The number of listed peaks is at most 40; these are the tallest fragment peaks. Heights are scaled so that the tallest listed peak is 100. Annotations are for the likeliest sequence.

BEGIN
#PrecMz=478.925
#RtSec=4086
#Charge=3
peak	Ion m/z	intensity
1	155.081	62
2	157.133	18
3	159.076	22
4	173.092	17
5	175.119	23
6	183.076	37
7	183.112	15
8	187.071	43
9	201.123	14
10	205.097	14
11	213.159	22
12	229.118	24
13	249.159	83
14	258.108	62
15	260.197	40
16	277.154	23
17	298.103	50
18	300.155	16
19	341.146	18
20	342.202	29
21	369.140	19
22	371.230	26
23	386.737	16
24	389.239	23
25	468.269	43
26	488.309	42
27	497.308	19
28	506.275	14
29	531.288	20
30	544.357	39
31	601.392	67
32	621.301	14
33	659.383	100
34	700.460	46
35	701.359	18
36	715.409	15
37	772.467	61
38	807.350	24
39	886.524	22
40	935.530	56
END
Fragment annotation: 659.383 is y5 | 772.467 is y6 | 935.530 is y7 | 298.103 is b3-H2O | 468.269 is y7++ | 544.357 is y4 | 183.076 is b2-H2O | 369.140 is b4-H2O | 173.092 is a2 | 386.737 is y6++ | 300.155 is internal-DAI
Peptide call: EADAIYIDQIRK 0.90
Modified residues: none
Chemical formula: C63H103N17O21
Calculated mass: 1433.7514 Da
Explained intensity: 35%
Backbone bonds with an ion: 4 of 11
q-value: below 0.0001
Measured neutral mass: 1433.753 Da
Residues whose order the peaks leave open: E1-I5, Q9-K12
Looks chimeric with: AGEVLVEIK (2+), giving 258.108 is b3 | 260.197 is y2 | 389.239 is y3 | 488.309 is y4 | 601.392 is y5 | 700.460 is y6 | 886.524 is y8

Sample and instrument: Species listed for the study: Alteromonas macleodii and Ruegeria pomeroyi DSS-3. Recorded for this sample: strain: DSS-3; material: cells; medium: glucose + acetate. Protein cleavage by trypsin. The mass spectrometer was Orbitrap Fusion.